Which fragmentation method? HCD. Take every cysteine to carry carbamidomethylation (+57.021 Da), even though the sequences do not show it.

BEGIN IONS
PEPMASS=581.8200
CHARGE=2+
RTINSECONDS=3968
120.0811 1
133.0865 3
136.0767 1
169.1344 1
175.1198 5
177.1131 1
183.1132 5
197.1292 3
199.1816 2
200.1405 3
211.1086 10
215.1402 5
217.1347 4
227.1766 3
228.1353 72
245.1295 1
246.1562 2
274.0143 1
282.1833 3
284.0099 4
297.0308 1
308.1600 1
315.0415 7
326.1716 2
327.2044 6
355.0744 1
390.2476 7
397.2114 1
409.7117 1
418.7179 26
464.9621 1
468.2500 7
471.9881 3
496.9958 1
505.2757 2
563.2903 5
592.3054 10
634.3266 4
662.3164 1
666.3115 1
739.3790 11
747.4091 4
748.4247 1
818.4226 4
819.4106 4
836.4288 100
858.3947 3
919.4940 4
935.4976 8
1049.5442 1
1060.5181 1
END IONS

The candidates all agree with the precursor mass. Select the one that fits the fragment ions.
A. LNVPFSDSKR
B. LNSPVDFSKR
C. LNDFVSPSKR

A, i.e. LNVPFSDSKR.

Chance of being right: 99%
Peaks accounted for: 836.4288 (y_7+) | 228.1353 (b_2+) | 418.7179 (y_7++) | 739.3790 (y_6+) | 211.1086 (b_2-NH3+) | 592.3054 (y_5+) | 935.4976 (y_8+) | 390.2476 (y_3+) | 468.2500 (y_8++) | 327.2044 (b_3+) | 175.1198 (y_1+) | 818.4226 (y_7-H2O+) | 217.1347 (internal-PF-CO) | 819.4106 (y_7-NH3+) | 200.1405 (a_2+) | 197.1292 (internal-VP) | 505.2757 (y_4+) | 662.3164 (internal-PFSDSK) | 409.7117 (y_7-H2O++) | 245.1295 (internal-PF) | 120.0811 (Imm-F) | 1049.5442 (y_9+) | 169.1344 (internal-VP-CO)